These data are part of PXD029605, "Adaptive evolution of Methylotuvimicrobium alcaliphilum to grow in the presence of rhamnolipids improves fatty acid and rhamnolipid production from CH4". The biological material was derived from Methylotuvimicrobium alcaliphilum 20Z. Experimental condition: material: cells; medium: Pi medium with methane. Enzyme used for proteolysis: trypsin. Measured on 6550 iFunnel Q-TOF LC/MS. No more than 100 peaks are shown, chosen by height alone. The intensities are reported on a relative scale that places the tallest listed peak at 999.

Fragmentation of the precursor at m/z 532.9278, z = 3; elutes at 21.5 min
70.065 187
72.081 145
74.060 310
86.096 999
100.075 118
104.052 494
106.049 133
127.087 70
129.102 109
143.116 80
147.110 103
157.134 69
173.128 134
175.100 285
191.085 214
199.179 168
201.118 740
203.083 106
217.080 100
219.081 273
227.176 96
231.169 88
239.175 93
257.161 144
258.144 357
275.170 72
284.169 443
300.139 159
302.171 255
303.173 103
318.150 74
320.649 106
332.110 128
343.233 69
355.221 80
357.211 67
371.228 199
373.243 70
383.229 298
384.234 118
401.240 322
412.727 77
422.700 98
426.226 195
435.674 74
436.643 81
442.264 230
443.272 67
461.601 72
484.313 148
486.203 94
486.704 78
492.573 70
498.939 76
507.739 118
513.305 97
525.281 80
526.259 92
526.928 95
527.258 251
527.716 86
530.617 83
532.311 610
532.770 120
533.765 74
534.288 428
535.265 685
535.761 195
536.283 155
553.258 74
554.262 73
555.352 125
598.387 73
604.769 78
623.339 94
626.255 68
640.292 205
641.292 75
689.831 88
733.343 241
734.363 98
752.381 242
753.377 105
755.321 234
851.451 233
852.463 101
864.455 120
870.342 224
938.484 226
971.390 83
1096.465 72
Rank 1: ISGILAATDDSYDQK
Confidence: 99%
Modifications: none; Theoretical neutral mass: 1595.7679 Da; Intensity explained: 32%; Cleavages seen: 11 of 14; Protein: 3-hexulose-6-phosphate isomerase (hpi1, G4T0K4); Precursor neutral mass: 1595.762 Da; Order taken from the database: I1-G3, Y12-D13
Assignments: 74.06 y1^2+, 86.10 Imm-L/I, 129.10 y1-H2O, 147.11 y1, 173.13 a2, 257.16 y2-H2O, 258.14 b3, 275.17 y2, 320.65 y5^2+, 332.11 int. TDD, 343.23 a4, 357.21 int. LAAT, 371.23 b4, 435.67 y7^2+, 484.31 b5, 486.20 y8^2+, 486.70 y8^2+ 13C, 526.93 p-H2O^3+, 527.26 p-NH3^3+, 553.26 y4, 555.35 b6, 604.77 y11-H2O^2+, 640.29 y5, 641.29 y5 13C, 689.83 y13-H2O^2+, 733.34 y14-H2O^2+, 755.32 y6, 870.34 y7, 971.39 y8